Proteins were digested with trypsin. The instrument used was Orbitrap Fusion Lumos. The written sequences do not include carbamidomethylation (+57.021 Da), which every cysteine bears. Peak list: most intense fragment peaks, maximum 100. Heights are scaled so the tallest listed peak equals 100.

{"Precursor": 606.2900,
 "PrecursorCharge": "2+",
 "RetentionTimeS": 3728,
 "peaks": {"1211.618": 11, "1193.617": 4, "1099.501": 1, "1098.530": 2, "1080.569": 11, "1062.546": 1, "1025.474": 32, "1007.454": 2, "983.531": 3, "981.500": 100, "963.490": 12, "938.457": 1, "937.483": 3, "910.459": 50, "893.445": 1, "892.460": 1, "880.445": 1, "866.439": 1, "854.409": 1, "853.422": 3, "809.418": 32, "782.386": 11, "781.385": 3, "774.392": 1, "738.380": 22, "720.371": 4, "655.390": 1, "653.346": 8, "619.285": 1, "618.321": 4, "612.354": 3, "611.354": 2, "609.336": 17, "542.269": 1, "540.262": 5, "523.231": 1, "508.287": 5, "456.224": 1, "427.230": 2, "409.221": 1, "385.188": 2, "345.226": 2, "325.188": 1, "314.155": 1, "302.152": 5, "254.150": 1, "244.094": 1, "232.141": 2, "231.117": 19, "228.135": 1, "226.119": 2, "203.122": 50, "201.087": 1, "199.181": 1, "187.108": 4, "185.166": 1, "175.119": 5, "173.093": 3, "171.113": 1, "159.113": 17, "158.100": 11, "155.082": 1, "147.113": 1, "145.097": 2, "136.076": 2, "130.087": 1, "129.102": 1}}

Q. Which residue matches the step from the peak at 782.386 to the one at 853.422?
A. For a gap of 71.036, the match is alanine (A), with residue mass 71.037.

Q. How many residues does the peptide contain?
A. Residues: 11.

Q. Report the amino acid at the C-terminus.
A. That is arginine (R).

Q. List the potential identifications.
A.
- SVDGAEIMYAR, probability 0.99

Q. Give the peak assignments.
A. 175.119 y_1; 409.221 y_3; 540.262 y_4; 653.346 y_5; 782.386 y_6; 853.422 y_7; 910.459 y_8; 1025.474 y_9; 187.108 b_2; 523.231 y_4-NH3; 1007.454 y_9-H2O; 159.113 a_2; 244.094 int(DGA); 136.076 Imm-Y
Probably mixed in: MVATAETYLGR, charge 2, m/z 606.31; its peaks: 231.117 b_2; 232.141 y_2; 302.152 b_3; 345.226 y_3; 508.287 y_4; 609.336 y_5; 738.380 y_6; 809.418 y_7; 981.500 y_9; 1080.569 y_10